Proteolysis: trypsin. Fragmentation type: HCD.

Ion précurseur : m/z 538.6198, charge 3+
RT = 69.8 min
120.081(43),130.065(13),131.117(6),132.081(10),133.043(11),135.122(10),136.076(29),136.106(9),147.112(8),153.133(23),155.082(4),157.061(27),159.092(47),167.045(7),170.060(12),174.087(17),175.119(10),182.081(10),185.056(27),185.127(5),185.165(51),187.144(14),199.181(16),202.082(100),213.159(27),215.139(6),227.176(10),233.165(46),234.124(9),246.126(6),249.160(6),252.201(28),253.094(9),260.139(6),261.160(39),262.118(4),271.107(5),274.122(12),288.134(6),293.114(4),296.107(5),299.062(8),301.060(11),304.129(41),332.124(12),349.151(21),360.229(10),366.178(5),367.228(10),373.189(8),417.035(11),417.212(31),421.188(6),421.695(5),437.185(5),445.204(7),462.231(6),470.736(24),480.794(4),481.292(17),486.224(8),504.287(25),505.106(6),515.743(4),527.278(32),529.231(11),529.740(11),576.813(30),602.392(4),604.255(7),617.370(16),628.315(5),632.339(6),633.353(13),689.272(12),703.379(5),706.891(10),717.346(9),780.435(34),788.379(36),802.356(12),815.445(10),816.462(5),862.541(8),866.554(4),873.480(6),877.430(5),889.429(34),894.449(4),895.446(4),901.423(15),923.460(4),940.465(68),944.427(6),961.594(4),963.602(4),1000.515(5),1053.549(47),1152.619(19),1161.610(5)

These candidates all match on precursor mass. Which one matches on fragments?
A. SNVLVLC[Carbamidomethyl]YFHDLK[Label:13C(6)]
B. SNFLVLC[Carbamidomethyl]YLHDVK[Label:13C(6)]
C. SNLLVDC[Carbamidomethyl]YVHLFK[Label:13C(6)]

Answer: B

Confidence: almost certain
Annotated peaks:
* 120.081 = imm F
* 133.043 = imm C(cam)
* 135.122 = y1-H2O
* 136.076 = imm Y
* 136.106 = y1-NH3
* 153.133 = y1
* 174.087 = a2
* 185.056 = b2-NH3
* 185.165 = int LV-CO
* 202.082 = b2
* 213.159 = int LV
* 233.165 = int FL-CO
* 234.124 = int NF-CO
* 246.126 = int LC[Carbamidomethyl]-CO
* 252.201 = y2
* 253.094 = int HD
* 261.160 = int FL
* 262.118 = int NF
* 274.122 = int LC[Carbamidomethyl]
* 332.124 = b3-NH3
* 349.151 = b3
* 360.229 = int FLV
* 366.178 = int LHD
* 367.228 = y3
* 373.189 = int VLC[Carbamidomethyl]
* 437.185 = int LC[Carbamidomethyl]Y
* 445.204 = b4-NH3
* 462.231 = b4
* 470.736 = y7 2+
* 504.287 = y4
* 527.278 = y8 2+
* 576.813 = y9 2+
* 617.370 = y5
* 633.353 = y10 2+
* 706.891 = y11 2+
* 780.435 = y6
* 940.465 = y7
* 1053.549 = y8
* 1152.619 = y9